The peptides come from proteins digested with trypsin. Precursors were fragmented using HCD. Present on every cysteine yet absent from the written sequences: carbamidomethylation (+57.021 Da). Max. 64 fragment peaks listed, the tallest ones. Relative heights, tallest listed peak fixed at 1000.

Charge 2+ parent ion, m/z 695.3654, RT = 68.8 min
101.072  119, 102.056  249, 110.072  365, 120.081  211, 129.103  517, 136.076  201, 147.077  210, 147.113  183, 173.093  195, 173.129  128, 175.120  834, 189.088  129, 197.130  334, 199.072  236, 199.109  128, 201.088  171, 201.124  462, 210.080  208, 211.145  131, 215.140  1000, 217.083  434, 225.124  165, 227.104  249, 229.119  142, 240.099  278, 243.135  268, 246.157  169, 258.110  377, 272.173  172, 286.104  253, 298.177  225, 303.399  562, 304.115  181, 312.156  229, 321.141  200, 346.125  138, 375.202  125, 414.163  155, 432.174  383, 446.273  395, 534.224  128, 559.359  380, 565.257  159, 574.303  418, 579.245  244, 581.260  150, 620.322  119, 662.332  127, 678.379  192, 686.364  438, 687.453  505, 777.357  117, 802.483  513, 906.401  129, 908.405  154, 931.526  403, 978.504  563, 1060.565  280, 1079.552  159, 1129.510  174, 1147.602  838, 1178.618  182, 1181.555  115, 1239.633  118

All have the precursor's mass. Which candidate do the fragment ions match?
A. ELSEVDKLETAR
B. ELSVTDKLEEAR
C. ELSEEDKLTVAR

ELSEEDKLTVAR, listed as C.

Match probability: 99%
Peak identities: a1 at 102.056; y1 at 175.120; a2 at 215.140; b2-H2O at 225.124; b2 at 243.135; y2 at 246.157; b3-H2O at 312.156; int(SEE) at 346.125; y4 at 446.273; y5 at 559.359; y10 2+ at 574.303; prec-H2O 2+ at 686.364; y6 at 687.453; y7 at 802.483; y8 at 931.526; y9 at 1060.565; y10 at 1147.602